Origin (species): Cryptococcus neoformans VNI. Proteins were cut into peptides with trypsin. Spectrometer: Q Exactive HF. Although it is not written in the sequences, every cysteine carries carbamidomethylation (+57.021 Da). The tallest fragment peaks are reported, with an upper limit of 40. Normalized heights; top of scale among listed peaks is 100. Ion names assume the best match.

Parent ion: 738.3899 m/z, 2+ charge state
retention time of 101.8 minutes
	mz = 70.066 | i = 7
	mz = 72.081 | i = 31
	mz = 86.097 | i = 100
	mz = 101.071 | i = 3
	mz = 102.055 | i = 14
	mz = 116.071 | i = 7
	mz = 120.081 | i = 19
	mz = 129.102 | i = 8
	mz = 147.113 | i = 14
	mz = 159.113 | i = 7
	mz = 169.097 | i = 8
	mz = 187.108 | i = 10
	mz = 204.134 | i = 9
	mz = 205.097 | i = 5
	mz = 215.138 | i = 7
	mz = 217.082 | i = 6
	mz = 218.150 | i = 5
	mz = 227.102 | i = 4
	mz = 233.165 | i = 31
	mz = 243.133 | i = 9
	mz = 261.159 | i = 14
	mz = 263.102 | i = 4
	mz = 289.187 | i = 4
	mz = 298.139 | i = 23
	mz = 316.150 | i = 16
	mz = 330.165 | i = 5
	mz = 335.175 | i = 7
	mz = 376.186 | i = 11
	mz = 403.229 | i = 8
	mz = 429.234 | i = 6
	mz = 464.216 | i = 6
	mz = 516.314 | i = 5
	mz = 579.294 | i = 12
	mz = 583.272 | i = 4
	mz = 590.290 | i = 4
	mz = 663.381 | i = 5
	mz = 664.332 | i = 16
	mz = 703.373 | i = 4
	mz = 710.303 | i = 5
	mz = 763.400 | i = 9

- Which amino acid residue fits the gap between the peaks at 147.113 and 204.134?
  With a residue mass of 57.021, glycine (G) matches the gap of 57.021.

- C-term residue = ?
  It is lysine (K).

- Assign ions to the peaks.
  147.113 = y1, 204.134 = y2, 335.175 = y3, 464.216 = y4, 664.332 = y6, 763.400 = y7, 187.108 = b2, 316.150 = b3, 429.234 = b4, 129.102 = y1-H2O, 169.097 = b2-H2O, 298.139 = b3-H2O, 583.272 = b6-NH3, 159.113 = a2, 215.138 = internal-EL-CO, 217.082 = internal-SE, 243.133 = internal-EL, 330.165 = internal-SEL, 72.081 = immonium V, 86.097 = immonium L/I, 102.055 = immonium E

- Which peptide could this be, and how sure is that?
  1. VSELGNLVSLEMGK - 99%